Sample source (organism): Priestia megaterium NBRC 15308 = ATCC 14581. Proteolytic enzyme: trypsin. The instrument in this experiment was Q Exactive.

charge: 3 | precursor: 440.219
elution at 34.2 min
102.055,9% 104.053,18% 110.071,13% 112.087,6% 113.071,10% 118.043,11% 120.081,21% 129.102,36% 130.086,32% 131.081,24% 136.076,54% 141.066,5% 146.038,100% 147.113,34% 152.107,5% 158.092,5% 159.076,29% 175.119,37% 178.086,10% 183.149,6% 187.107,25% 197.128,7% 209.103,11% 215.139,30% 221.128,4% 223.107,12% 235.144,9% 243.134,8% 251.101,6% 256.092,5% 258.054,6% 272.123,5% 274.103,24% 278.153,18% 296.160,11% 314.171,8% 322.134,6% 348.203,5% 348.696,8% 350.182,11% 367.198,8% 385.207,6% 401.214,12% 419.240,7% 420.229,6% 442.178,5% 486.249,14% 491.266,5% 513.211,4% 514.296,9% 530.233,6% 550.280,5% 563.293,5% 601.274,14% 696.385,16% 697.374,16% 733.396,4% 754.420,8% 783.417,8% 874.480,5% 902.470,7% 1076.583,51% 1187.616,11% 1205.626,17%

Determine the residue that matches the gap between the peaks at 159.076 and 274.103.
The two peaks differ by 115.027; this matches aspartate (D), residue mass 115.027.

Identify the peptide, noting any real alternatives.
TGDVYSPLHAMK
Confidence in the match: 99%

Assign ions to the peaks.
147.113,y1
278.153,y2
486.249,y4
696.385,y6
348.696,y6^2
783.417,y7
159.076,b2
274.103,b3
129.102,y1-H2O
130.086,y1-NH3
141.066,b2-H2O
256.092,b3-H2O
131.081,a2
272.123,internal GDV
348.203,internal PLH
419.240,internal PLHA
550.280,internal PLHAM
104.053,Imm-M
110.071,Imm-H
136.076,Imm-Y
Further peaks fit a co-eluting peptide: LEGTFTRLPER [z=3] - y1 175.119, b2 243.134, y3 401.214, y4 514.296, y9 1076.583, y10 1205.626